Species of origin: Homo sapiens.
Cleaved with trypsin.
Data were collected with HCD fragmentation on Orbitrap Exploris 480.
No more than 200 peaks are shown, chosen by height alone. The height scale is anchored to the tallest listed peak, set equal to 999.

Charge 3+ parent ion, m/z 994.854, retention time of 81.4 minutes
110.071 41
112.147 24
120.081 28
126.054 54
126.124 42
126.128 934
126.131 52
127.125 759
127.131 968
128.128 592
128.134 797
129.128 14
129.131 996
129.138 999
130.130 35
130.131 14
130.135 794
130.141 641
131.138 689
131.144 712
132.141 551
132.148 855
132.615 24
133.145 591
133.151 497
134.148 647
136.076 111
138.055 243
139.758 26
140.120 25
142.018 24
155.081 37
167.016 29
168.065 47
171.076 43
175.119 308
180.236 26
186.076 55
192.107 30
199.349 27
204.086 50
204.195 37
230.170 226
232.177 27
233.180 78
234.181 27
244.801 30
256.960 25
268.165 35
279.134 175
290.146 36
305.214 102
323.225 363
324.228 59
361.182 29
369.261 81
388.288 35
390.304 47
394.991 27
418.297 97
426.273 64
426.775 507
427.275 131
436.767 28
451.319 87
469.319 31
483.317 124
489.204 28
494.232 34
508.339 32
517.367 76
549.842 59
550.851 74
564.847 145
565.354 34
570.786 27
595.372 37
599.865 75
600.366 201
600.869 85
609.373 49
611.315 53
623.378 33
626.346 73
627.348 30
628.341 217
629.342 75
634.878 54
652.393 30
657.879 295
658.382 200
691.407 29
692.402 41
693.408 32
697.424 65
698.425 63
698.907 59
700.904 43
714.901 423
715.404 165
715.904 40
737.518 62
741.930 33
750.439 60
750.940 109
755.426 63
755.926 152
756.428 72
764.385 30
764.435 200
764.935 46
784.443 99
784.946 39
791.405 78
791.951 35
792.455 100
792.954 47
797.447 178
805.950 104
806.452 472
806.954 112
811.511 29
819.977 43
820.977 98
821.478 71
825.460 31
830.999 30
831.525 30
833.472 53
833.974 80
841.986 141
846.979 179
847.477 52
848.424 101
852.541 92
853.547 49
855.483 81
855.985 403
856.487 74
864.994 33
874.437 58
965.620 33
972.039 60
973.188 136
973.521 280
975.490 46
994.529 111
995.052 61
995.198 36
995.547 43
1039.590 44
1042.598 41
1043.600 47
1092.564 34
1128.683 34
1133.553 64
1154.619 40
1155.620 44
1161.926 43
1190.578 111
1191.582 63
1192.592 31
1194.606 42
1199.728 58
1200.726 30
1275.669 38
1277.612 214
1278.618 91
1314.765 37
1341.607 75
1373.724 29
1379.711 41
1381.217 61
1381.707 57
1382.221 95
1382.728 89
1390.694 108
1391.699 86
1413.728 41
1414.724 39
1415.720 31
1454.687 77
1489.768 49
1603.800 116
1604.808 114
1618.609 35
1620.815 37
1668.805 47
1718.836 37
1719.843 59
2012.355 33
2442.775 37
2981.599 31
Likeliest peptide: (tmtpro)-K(tmtpro)DLYAN(deam)NVLSGGTTM(ox)YPGIADR with an M+1 precursor
Certainty: strong
Calculated monoisotopic mass: 2980.5461 Da
Measured neutral mass: 2981.540 Da (M+1 peak)
Ions assigned: 129.138 -> reporter; 129.131 -> reporter; 127.131 -> reporter; 126.128 -> reporter; 132.148 -> reporter; 128.134 -> reporter; 130.135 -> reporter; 127.125 -> reporter; 131.144 -> reporter; 131.138 -> reporter; 134.148 -> reporter; 130.141 -> reporter; 128.128 -> reporter; 133.145 -> reporter; 132.141 -> reporter; 426.775 -> b2^2; 133.151 -> reporter; 714.901 -> b7^2; 855.985 -> b10-NH3^2; 175.119 -> y1; 657.879 -> b6^2; 973.521 -> prec-CH4SO^3 M+1; 628.341 -> y6; 1277.612 -> y13-CH4SO; 600.366 -> b5^2; 658.382 -> b6^2 M+1; 764.435 -> b8^2; 715.404 -> b7^2 M+1; 755.926 -> b8-NH3^2; 564.847 -> b4^2; 973.188 -> prec-CH4SO^3; 427.275 -> b2^2 M+1; 483.317 -> b3^2; 1603.800 -> y16-CH4SO; 1604.808 -> y16-CH4SO M+1; 136.076 -> immonium Y; 1190.578 -> y12-CH4SO; 1390.694 -> y14-CH4SO; 305.214 -> whole tag; 820.977 -> b9^2; 852.541 -> b2; 1278.618 -> y13-CH4SO M+1; 1391.699 -> y14-CH4SO M+1; 600.869 -> b5^2 M+1; 369.261 -> b1^2; 855.483 -> b10-H2O^2; 791.405 -> y7; 1454.687 -> y14; 1341.607 -> y13; 629.342 -> y6 M+1; 856.487 -> b10-NH3^2 M+1; 756.428 -> b8-NH3^2 M+1; 821.478 -> b9^2 M+1; 1133.553 -> y11-CH4SO; 755.426 -> b8-H2O^2; 1191.582 -> y12-CH4SO M+1; 737.518 -> b1; 972.039 -> b13^2; 1719.843 -> y17-CH4SO M+1; 1199.728 -> b5; 874.437 -> y8-CH4SO; 611.315 -> y6-NH3; 126.131 -> reporter; 853.547 -> b2 M+1; 1489.768 -> y15-CH4SO; 764.935 -> b8^2 M+1; 975.490 -> y9-CH4SO; 126.124 -> reporter; 715.904 -> b7^2 M+2; 1718.836 -> y17-CH4SO; 290.146 -> y2; 268.165 -> internal PGI; 130.130 -> reporter; 565.354 -> b4^2 M+1; 1128.683 -> b4; 965.620 -> b3; 1192.592 -> y12-CH4SO M+2; 1200.726 -> b5 M+1; 361.182 -> y3; 130.131 -> reporter; 129.128 -> reporter